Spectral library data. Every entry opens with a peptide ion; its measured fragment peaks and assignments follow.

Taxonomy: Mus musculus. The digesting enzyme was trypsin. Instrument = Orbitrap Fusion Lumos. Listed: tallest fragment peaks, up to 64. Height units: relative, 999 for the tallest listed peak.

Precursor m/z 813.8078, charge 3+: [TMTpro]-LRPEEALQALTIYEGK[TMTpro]
• 110.071:89
• 120.080:47
• 136.075:110 [Y immonium]
• 187.143:62 [LT-CO internal]
• 212.102:94
• 215.138:36 [LT internal]
• 230.169:131
• 249.159:33
• 265.117:47
• 305.213:108 [cleaved tag]
• 323.224:29
• 385.247:43
• 388.287:30
• 390.302:62 [a1]
• 418.297:188 [b1]
• 451.319:139 [y1]
• 465.271:31 [b5²⁺]
• 465.773:37
• 508.340:301 [y2]
• 531.380:152
• 550.331:43
• 557.371:44 [b2-NH3]
• 574.398:39 [b2]
• 614.417:75
• 619.371:53 [y3-H2O]
• 632.429:213
• 637.382:191 [y3]
• 727.312:29
• 741.492:77
• 751.477:36
• 769.487:150
• 800.445:282 [y4]
• 913.528:67 [y5]
• 929.537:57 [b5]
• 972.577:52 [a6]
• 980.582:79
• 983.545:91 [b6-NH3]
• 1000.572:129 [b6]
• 1014.578:59 [y6]
• 1058.598:36
• 1085.661:216 [a7]
• 1086.590:71
• 1096.630:41 [b7-NH3]
• 1113.656:289 [b7]
• 1127.651:47 [y7]
• 1128.636:37
• 1130.684:76
• 1157.630:58
• 1213.718:316 [a8]
• 1241.714:999 [b8]
• 1269.713:34
• 1284.756:297 [a9]
• 1312.751:718 [b9]
• 1353.751:97
• 1397.839:125 [a10]
• 1412.756:63
• 1425.835:196 [b10]
• 1478.764:34
• 1482.861:59
• 1495.791:33
• 1498.883:64 [a11]
• 1508.871:390 [b11-H2O]
• 1526.880:109 [b11]
• 1611.971:51
Match probability: 99%

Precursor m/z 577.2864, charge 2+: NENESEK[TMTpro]
• 110.071:41
• 145.097:35
• 149.044:77
• 157.060:69
• 167.055:107
• 171.076:72
• 175.118:97
• 181.060:100
• 185.055:65
• 185.070:63
• 198.087:38
• 199.071:179 [ES-H2O internal]
• 209.055:60
• 212.066:30
• 216.097:321 [a2]
• 217.081:40 [ES internal]
• 221.084:215
• 225.042:48
• 226.082:328 [b2-H2O]
• 227.066:135 [b2-NH3]
• 229.093:41
• 230.170:159
• 239.094:269
• 244.092:451 [b2]
• 268.978:64
• 281.050:76
• 285.009:646
• 299.061:316
• 303.020:79
• 305.214:137 [cleaved tag]
• 323.098:70
• 324.082:101
• 329.191:67
• 341.108:120 [b3-NH3]
• 344.976:97
• 355.069:999
• 358.135:133 [b3]
• 373.080:63
• 383.119:50
• 388.287:114
• 389.108:51
• 407.119:54
• 418.994:151
• 425.129:42
• 435.114:35
• 442.156:30
• 451.319:789 [y1]
• 453.124:29
• 455.762:94
• 477.262:34
• 487.177:41 [b4]
• 562.351:175 [y2-H2O]
• 580.361:446 [y2]
• 629.346:130
• 649.382:60 [y3-H2O]
• 667.393:732 [y3]
• 672.440:41
• 778.424:108 [y4-H2O]
• 796.435:172 [y4]
• 806.420:55
• 893.450:52 [y5-NH3]
• 910.477:116 [y5]
• 1016.472:42
• 1050.487:36
Match probability: 99%